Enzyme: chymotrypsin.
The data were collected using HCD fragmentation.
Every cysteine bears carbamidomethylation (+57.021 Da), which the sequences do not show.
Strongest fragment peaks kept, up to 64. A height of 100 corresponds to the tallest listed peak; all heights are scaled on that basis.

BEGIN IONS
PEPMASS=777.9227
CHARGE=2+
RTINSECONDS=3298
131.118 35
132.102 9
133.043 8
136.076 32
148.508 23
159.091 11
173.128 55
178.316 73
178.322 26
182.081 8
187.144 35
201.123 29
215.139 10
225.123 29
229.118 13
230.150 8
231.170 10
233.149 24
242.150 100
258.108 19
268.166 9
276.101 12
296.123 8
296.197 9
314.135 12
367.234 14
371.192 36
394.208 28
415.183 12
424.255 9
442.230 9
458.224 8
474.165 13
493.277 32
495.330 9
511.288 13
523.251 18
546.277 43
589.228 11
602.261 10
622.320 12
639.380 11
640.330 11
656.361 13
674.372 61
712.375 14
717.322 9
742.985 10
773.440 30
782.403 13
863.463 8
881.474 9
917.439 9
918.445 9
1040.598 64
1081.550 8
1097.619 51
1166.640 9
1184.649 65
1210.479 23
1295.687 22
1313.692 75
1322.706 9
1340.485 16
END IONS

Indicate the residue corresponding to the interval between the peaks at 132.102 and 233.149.
Observed 101.047, residue mass 101.048, matched to threonine (T).

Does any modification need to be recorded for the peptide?
No modifications to list.

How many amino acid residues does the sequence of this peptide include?
15 amino acid residues.

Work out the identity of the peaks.
- y_1, 132.10
- y_2, 233.15
- y_5, 546.28
- y_6, 674.37
- y_7, 773.44
- y_10, 1040.60
- y_11, 1097.62
- y_12, 1184.65
- y_13, 1313.69
- b_2, 242.15
- b_3, 371.19
- b_4, 458.22
- b_8, 782.40
- b_9, 881.47
- b_13, 1322.71
- b_14^2, 712.38
- y_2-18, 215.14
- y_6-18, 656.36
- y_12-18, 1166.64
- y_13-18, 1295.69
- b_2-17, 225.12
- b_9-18, 863.46
- int. QE, 258.11
- int. PGL, 268.17
- int. PSE-18, 296.12
- int. PSE, 314.14
- int. PGLV, 367.23
- int. PSET, 415.18
- int. KPSE, 442.23
- int. PGLVK, 495.33

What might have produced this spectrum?
LQESGPGLVKPSETL
Est. probability: 99%

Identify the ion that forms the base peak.
It is b_2 at m/z 242.150: the first 2 residues (LQ), charge 1+.

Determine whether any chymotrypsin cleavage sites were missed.
Yes: after L1 and L8 (2 in all).

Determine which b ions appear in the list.
b2, b3, b4, b8, b9, b13 and b14.

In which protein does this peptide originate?
Immunoglobulin heavy variable 4-39 (IGHV4-39, P01824), residues 30 to 44 (other genes whose proteins hold it: 4).